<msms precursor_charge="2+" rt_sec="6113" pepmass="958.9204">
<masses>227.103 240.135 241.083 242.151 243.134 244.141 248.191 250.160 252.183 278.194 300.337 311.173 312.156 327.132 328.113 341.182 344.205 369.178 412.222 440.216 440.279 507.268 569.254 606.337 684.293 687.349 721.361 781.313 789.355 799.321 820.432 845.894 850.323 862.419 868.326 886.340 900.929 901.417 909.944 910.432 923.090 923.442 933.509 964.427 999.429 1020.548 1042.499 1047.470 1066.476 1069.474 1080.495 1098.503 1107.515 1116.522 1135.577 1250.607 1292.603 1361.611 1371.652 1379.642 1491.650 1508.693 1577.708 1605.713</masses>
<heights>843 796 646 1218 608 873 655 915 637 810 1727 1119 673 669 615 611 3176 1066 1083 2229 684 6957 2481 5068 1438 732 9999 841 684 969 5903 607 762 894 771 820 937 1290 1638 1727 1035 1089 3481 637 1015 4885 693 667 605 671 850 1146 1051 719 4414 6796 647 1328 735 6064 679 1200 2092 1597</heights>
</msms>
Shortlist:
- AGLS[+79.9663]EEDDSLVDVYYR[+6.0201] - high
Modified residues: phosphorylation on S4 and a heavy SILAC label on R16
Precursor mass error: +4.1 ppm
Explained intensity: 68%
Bonds covered: 12 of 15
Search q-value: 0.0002
Source protein: Protein RRP5 homolog (PDCD11, Q14690)
Neutral mass: 1915.826 Da
Stretches of unproven order: A1-L3, Y15-R16
Labelled peaks:
y5+	721.36
y3+	507.27
y10+	1250.61
y11+	1379.64
y6+	820.43
y4+	606.34
y8+	1020.55
y9+	1135.58
y7+	933.51
y2+	344.21
b6-H3PO4+	569.25
b5-H3PO4+	440.22
y13-H3PO4+	1577.71
b7-H3PO4+	684.29
b3+	242.15
y12+	1508.69
b11-H3PO4+	1098.50
b4-H3PO4+	311.17
b10-H3PO4+	999.43
b8-H3PO4+	799.32
b9-H3PO4+	886.34
y13-H3PO4++	789.36
y12-NH3+	1491.65
y14-H3PO4++	845.89

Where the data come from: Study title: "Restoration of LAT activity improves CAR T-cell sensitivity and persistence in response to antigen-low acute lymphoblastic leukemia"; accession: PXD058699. Sample from Homo sapiens. Sample details: strain: Jurkat (CD22BBz CAR clone) co-incubated with NALM6; material: cells; time: 15 min co-incubation; extract: phosphopeptides (TiO2 and Fe-NTA enrichment); fraction: high pH fraction 6. Digest: trypsin. Setup: Q Exactive HF-X, HCD.